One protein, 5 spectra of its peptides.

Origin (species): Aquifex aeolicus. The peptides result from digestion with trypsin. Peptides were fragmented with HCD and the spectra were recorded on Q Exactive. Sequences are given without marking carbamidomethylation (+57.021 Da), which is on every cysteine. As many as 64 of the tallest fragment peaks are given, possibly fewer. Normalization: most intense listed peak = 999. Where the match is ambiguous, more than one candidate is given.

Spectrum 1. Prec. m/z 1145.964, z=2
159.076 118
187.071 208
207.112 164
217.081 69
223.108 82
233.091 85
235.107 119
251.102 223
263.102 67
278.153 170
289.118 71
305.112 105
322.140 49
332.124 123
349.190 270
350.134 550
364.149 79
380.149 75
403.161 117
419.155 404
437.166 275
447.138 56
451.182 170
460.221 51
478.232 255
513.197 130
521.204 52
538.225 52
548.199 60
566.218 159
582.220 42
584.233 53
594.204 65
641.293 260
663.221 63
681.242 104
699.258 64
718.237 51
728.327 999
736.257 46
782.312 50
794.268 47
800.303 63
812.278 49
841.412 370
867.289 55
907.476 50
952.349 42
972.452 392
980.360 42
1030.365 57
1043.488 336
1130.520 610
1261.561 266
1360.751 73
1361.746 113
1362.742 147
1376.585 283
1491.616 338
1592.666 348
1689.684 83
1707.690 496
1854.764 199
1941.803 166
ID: DAYSFDTDDMSAMISYEAMK - very strong, 99%
Assignments: 278.15: y2, 349.19: y3, 478.23: y4, 641.29: y5, 728.33: y6, 841.41: y7, 972.45: y8, 1043.49: y9, 1130.52: y10, 1261.56: y11, 1376.59: y12, 1491.62: y13, 1592.67: y14, 1707.69: y15, 1854.76: y16, 1941.80: y17, 187.07: b2, 350.13: b3, 437.17: b4, 584.23: b5, 699.26: b6, 800.30: b7, 1030.37: b9, 460.22: y4-H2O, 1689.68: y15-H2O, 332.12: b3-H2O, 419.16: b4-H2O, 566.22: b5-H2O, 159.08: a2, 322.14: a3, 207.11: int AY-CO, 217.08: int DT, 223.11: int YS-CO, 233.09: int YS-H2O, 235.11: int AY, 251.10: int YS, 263.10: int FD, 364.15: int FDT, 447.14: int DTDD, 451.18: int SFDT, 513.20: int YSFD

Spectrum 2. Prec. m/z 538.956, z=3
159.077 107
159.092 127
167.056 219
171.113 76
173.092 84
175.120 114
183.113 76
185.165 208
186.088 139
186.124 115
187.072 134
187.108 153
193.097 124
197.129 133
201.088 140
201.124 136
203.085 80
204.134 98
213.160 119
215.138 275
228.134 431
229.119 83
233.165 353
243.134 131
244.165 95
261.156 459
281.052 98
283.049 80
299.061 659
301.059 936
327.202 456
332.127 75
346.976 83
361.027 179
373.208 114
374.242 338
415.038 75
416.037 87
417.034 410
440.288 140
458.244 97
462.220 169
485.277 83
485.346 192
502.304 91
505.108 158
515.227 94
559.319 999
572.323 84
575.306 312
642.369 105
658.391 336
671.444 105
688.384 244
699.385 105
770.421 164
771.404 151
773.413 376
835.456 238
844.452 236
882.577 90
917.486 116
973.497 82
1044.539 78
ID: LNVIMAEADVGQIGGK - very strong, 99%
Assignments: 204.13: y2, 261.16: y3, 374.24: y4, 502.30: y5, 559.32: y6, 658.39: y7, 773.41: y8, 844.45: y9, 973.50: y10, 1044.54: y11, 228.13: b2, 327.20: b3, 440.29: b4, 642.37: b6, 771.40: b7, 186.12: y2-H2O, 187.11: y2-NH3, 485.28: y5-NH3, 332.13: int MAE, 458.24: int NVIM

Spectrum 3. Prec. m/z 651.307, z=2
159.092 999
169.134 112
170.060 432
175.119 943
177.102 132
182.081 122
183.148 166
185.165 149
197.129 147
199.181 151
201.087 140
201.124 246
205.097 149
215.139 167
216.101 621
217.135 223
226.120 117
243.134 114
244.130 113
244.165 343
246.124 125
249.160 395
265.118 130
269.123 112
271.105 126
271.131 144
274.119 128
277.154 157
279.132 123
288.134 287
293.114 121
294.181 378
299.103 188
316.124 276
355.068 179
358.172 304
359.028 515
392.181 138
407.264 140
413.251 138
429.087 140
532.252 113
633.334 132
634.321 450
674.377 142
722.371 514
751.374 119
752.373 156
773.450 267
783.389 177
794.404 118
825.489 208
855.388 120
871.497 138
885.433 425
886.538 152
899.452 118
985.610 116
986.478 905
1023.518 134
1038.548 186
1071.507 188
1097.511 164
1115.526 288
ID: WETYGEELFK - very strong, 99%
Assignments: 294.18: y2, 407.26: y3, 722.37: y6, 885.43: y7, 986.48: y8, 1115.53: y9, 277.15: y2-NH3, 1097.51: y9-H2O, 288.13: a2, 159.09: immonium W

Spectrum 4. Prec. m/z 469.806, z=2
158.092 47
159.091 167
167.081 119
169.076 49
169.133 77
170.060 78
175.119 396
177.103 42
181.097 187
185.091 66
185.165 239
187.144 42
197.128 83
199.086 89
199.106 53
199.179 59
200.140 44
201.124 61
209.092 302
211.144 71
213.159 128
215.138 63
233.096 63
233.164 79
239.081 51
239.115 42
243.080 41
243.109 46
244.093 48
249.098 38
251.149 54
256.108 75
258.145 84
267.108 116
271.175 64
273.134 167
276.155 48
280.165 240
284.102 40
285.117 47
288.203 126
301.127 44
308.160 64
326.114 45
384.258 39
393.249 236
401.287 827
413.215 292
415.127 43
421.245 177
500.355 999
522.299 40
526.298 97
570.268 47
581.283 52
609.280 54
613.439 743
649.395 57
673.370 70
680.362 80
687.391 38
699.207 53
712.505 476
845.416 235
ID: EPVLVLIR - very strong, 99%
Assignments: 175.12: y1, 288.20: y2, 401.29: y3, 500.36: y4, 613.44: y5, 712.51: y6, 158.09: y1-NH3, 271.18: y2-NH3, 384.26: y3-NH3, 209.09: b2-H2O, 308.16: b3-H2O, 421.25: b4-H2O, 199.11: a2, 169.13: int PV-CO, 185.17: int VL-CO, 197.13: int PV, 213.16: int VL

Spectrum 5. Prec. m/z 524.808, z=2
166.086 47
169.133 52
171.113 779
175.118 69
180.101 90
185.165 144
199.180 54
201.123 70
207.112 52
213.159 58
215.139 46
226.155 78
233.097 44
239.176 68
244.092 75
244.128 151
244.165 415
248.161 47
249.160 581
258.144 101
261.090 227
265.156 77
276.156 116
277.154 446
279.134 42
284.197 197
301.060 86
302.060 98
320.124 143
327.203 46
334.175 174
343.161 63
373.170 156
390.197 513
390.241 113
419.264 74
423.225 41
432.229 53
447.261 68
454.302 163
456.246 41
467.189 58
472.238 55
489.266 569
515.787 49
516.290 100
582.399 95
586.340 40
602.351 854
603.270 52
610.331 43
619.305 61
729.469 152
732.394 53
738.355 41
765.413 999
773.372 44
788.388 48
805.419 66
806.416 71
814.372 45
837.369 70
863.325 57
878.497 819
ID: AVLYIVNEK - very strong, 99%
Assignments: 276.16: y2, 390.20: y3, 489.27: y4, 602.35: y5, 765.41: y6, 878.50: y7, 171.11: b2, 284.20: b3, 447.26: b4, 258.14: y2-H2O, 373.17: y3-NH3, 472.24: y4-NH3, 419.26: a4, 516.29: p-NH3^2, 185.17: int VL-CO, 213.16: int VL, 244.09: int NE, 249.16: int LY-CO, 277.15: int LY, 327.20: int IVN, 343.16: int VNE, 390.24: int LYI, 456.25: int IVNE

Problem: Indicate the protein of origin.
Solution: Proline--tRNA ligase (proS, O66690).

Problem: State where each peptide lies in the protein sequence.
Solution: WETYGEELFK (86-95), DAYSFDTDDMSAMISYEAMK (159-178), LNVIMAEADVGQIGGK (190-205), AVLYIVNEK (279-287), EPVLVLIR (288-295).

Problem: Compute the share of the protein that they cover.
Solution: Out of 570 residues, 63; that is 11%.